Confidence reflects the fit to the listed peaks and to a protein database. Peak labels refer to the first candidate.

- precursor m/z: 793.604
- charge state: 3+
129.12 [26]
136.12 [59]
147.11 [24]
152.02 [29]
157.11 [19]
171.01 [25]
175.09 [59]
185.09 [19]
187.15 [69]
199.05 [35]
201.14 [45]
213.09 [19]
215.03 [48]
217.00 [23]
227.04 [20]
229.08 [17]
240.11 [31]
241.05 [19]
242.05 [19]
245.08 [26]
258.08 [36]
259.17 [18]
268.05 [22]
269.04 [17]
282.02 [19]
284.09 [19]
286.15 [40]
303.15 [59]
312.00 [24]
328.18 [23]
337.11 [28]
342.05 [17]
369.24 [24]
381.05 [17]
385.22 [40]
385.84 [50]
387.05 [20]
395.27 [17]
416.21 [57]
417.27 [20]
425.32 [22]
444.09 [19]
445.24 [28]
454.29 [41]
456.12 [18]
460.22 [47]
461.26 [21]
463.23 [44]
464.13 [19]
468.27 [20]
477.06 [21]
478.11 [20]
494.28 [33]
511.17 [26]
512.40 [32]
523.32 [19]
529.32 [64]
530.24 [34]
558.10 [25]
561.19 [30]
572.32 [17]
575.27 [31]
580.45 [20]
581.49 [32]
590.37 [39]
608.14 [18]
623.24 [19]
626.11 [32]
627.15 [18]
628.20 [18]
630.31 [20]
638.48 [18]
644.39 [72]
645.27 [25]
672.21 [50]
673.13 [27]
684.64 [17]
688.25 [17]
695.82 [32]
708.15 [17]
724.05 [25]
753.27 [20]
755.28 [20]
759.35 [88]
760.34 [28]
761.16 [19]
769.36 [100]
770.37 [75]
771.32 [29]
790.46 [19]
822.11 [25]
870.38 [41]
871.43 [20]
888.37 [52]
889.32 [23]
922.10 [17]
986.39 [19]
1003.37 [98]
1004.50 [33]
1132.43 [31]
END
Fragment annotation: [(175.09, "y1"), (303.15, "y2"), (152.02, "y2++"), (416.21, "y3"), (529.32, "y4"), (644.39, "y5"), (759.35, "y6"), (888.37, "y7"), (1003.37, "y8"), (1132.43, "y9"), (258.08, "b2"), (213.09, "b3++"), (822.11, "b6"), (157.11, "y1-H2O"), (986.39, "y8-NH3"), (240.11, "b2-H2O"), (575.27, "b9-H3PO4++"), (417.27, "y3 isotope"), (645.27, "y5 isotope"), (760.34, "y6 isotope"), (889.32, "y7 isotope"), (1004.50, "y8 isotope")]
Proposed sequence: RTS(ph)S(ph)DDES(ph)EEDEDDLLQR, 75%; or RT(ph)SS(ph)DDES(ph)EEDEDDLLQR, 15%; or RT(ph)S(ph)SDDES(ph)EEDEDDLLQR, 5%
Neutral mass: 2377.790 Da

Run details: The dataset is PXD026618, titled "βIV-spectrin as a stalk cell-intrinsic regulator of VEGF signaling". Organism(s): Mus musculus. Sample details: material: endothelial cells; extract: phosphopeptide enrichment, TiO2. MS/MS acquired on Orbitrap Fusion Lumos. MS2 resolution: low (0.5 m/z tolerance).